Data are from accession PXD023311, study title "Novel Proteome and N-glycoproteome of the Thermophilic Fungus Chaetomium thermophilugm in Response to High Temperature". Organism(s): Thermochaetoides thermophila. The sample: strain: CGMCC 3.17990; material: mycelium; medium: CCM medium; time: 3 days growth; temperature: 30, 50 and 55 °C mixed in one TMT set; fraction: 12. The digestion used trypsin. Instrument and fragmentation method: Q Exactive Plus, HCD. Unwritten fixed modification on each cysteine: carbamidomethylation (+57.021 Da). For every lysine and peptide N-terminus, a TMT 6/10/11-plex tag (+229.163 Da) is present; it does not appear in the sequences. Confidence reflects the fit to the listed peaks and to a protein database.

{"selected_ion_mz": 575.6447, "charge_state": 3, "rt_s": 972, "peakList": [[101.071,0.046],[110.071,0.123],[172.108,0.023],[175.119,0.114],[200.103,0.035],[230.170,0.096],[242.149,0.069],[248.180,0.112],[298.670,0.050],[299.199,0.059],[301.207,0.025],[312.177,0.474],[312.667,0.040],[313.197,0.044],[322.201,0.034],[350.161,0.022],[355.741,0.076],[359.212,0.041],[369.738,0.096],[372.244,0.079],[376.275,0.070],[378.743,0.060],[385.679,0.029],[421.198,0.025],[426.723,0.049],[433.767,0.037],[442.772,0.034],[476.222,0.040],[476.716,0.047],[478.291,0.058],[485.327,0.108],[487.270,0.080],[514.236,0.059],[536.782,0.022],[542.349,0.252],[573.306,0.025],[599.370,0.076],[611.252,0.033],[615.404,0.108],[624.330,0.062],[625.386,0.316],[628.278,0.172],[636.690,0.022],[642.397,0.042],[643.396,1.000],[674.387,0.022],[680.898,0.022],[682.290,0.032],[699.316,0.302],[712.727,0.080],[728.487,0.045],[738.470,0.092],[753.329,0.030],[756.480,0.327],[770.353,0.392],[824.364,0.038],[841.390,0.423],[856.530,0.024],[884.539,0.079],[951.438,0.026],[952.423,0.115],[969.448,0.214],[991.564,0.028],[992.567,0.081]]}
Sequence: AALGTIQAAANSDHR
Reliability: 0.99
Could also be: none in contention
Mods: only the fixed ones | Molecular formula: C69[13C]4H122N23[15N]O24 | Calculated mass: 1723.9168 Da | Precursor error: -2.6 ppm | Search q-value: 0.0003 | Organism: Chaetomium thermophilum | Observed mass: 1723.912 Da
What each peak is: [(101.071, "immonium Q"), (110.071, "immonium H"), (172.108, "internal QA-CO"), (175.119, "y1"), (200.103, "internal QA"), (230.170, "cleaved tag"), (242.149, "internal IQ"), (301.207, "b1"), (312.177, "y2"), (350.161, "y6²⁺"), (372.244, "b2"), (385.679, "y7²⁺"), (421.198, "y8²⁺"), (476.222, "y9-H2O²⁺"), (476.716, "y9-NH3²⁺"), (485.327, "b3"), (514.236, "y4"), (542.349, "b4"), (611.252, "y5-NH3"), (615.404, "a5"), (625.386, "b5-H2O"), (628.278, "y5"), (643.396, "b5"), (682.290, "y6-NH3"), (699.316, "y6"), (728.487, "a6"), (738.470, "b6-H2O"), (753.329, "y7-NH3"), (756.480, "b6"), (770.353, "y7"), (824.364, "y8-NH3"), (841.390, "y8"), (884.539, "b7"), (951.438, "y9-H2O"), (952.423, "y9-NH3"), (969.448, "y9")]